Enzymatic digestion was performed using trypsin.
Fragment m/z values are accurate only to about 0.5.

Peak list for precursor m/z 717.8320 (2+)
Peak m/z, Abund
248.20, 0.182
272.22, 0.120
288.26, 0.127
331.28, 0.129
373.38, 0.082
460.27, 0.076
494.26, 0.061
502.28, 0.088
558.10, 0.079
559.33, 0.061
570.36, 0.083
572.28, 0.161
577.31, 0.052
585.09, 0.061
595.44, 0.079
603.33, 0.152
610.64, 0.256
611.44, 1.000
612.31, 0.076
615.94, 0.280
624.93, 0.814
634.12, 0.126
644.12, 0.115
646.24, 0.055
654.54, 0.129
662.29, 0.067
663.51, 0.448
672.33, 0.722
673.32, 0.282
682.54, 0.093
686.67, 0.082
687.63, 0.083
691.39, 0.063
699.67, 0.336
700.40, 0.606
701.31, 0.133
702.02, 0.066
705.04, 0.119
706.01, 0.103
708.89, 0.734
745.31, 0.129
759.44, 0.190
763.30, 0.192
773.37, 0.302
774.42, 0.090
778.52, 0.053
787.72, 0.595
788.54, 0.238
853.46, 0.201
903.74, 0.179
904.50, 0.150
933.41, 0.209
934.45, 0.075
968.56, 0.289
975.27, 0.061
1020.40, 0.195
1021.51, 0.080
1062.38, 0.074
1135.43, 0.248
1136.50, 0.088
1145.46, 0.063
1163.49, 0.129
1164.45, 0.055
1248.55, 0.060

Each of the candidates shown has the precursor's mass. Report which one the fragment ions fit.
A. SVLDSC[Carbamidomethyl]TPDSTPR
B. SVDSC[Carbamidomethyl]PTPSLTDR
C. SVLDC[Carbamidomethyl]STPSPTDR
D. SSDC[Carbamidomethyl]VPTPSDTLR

Choice A, SVLDSC[Carbamidomethyl]TPDSTPR. Ion types: b and y; matched: 16 for A, 4 for B, 9 for C and 3 for D.

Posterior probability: 0.99
Fragment ions: 272.22 is a3 or y2 | 460.27 is y4 | 502.28 is b5 | 615.94 is y11-H2O++ | 624.93 is y11++ | 662.29 is b6 | 672.33 is y6 | 673.32 is y6 13C | 708.89 is p-H2O++ | 745.31 is b7-H2O | 763.30 is b7 | 773.37 is y7 | 774.42 is y7 13C | 933.41 is y8 | 934.45 is y8 13C | 975.27 is b9 | 1020.40 is y9 | 1021.51 is y9 13C | 1062.38 is b10 | 1135.43 is y10 | 1136.50 is y10 13C | 1145.46 is b11-H2O | 1163.49 is b11 | 1164.45 is b11 13C | 1248.55 is y11